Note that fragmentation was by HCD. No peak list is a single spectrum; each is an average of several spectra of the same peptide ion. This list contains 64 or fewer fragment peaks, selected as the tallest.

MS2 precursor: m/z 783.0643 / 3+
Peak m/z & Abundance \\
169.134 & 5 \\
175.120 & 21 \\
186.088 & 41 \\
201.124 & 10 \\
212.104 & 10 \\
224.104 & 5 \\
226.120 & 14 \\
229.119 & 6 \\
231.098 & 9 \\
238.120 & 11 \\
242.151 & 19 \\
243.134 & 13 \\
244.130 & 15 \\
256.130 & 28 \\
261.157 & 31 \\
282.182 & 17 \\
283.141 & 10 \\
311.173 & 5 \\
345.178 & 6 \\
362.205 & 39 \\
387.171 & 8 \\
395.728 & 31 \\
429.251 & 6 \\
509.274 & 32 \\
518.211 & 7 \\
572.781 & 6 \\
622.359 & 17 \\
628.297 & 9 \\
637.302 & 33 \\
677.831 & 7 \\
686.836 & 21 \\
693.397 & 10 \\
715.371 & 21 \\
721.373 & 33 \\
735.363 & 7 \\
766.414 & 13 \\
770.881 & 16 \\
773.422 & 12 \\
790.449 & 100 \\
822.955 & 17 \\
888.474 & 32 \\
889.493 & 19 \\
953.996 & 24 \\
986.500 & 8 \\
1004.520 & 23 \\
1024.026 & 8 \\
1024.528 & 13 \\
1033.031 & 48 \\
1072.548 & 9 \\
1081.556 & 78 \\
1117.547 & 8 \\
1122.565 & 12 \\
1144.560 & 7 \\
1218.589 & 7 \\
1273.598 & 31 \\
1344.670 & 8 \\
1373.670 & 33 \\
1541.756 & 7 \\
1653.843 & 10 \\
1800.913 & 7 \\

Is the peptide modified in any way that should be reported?
None.

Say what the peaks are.
  186.088 b2
  201.124 int. EV-CO
  226.120 int. APG
  229.119 int. EV
  238.120 int. PGT-H2O
  244.130 y2-NH3
  256.130 int. PGT
  261.157 y2
  282.182 int. PAL
  283.141 b3
  345.178 y3-NH3
  362.205 y3
  387.171 int. PGTM
  395.728 y7++
  429.251 int. PALF
  509.274 y4
  518.211 int. PGTMM
  622.359 y5
  693.397 y6
  721.373 y19+++
  766.414 y13++
  773.422 y7-NH3
  790.449 y7
  822.955 y14++
  888.474 y15++
  953.996 y16++
  1004.520 y17++
  1024.026 y18-H2O++
  1024.528 y18-H2O++ M+1
  1033.031 y18++
  1072.548 y19-H2O++
  1081.556 y19++

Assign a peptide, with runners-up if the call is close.
NAPGTMMILRDEEVPALFTNK [secure, 99%]